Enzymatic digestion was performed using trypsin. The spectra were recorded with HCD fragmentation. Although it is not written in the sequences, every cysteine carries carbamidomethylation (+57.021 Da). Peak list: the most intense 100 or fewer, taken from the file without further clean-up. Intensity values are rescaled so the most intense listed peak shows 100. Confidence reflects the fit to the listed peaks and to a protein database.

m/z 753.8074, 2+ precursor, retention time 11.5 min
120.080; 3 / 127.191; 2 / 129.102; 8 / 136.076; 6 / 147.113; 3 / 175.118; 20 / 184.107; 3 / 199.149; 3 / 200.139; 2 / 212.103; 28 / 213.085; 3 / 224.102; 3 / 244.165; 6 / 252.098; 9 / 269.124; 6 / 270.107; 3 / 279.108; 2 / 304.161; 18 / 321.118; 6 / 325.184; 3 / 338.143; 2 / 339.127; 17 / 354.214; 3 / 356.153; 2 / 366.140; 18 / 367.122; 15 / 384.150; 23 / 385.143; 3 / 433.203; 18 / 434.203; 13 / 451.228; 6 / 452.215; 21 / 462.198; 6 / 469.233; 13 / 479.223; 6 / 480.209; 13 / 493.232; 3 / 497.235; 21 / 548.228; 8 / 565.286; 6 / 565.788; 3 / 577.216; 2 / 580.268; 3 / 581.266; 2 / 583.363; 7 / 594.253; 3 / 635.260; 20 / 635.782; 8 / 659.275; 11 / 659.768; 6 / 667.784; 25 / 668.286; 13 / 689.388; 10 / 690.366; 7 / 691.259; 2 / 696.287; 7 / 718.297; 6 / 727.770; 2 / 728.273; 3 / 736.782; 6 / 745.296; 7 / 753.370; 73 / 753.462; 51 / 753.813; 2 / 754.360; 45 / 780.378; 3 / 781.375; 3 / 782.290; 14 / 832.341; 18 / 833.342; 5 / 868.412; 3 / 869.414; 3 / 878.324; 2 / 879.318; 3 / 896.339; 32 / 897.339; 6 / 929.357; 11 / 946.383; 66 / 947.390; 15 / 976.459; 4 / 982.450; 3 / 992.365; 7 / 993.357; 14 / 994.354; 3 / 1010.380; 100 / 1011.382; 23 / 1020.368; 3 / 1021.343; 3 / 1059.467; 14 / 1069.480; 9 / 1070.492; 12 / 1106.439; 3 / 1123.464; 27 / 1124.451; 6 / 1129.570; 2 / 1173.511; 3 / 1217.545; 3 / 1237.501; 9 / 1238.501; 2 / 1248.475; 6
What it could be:
1. DGPNINNM[Oxidation]SDEER: near certain
Mods: oxidation on M8 | Molecular formula: C57H91N19O27S | Mass error: -3.3 ppm | Matched intensity: 61% | Backbone bonds with an ion: 12 of 12 | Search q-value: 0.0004
Peaks accounted for:
1010.380 → y8
946.383 → y8-CH4SO
896.339 → y7
212.103 → PN internal
1123.464 → y9
667.784 → y11^2
1011.382 → y8 M+1
384.150 → b4
497.235 → b5
635.260 → y5
175.118 → y1
366.140 → b4-H2O
832.341 → y7-CH4SO
433.203 → y3
304.161 → y2
367.122 → b4-NH3
947.390 → y8-CH4SO M+1
782.290 → y6
993.357 → y8-NH3
1059.467 → y9-CH4SO
480.209 → b5-NH3
668.286 → y11^2 M+1
659.275 → y11-NH3^2
252.098 → b3-H2O
1237.501 → y10
548.228 → y4
635.782 → y11-CH4SO^2
992.365 → y8-H2O
745.296 → precursor-NH3^2
696.287 → y12^2
718.297 → y6-CH4SO
897.339 → y7 M+1
269.124 → GPN internal
479.223 → b5-H2O
833.342 → y7-CH4SO M+1
1173.511 → y10-CH4SO
994.354 → y8-NH3 M+1
325.184 → PNI internal
270.107 → b3
1106.439 → y9-NH3
594.253 → b6-NH3
879.318 → y7-NH3
184.107 → PN-CO internal
356.153 → a4
1238.501 → y10 M+1
878.324 → y7-H2O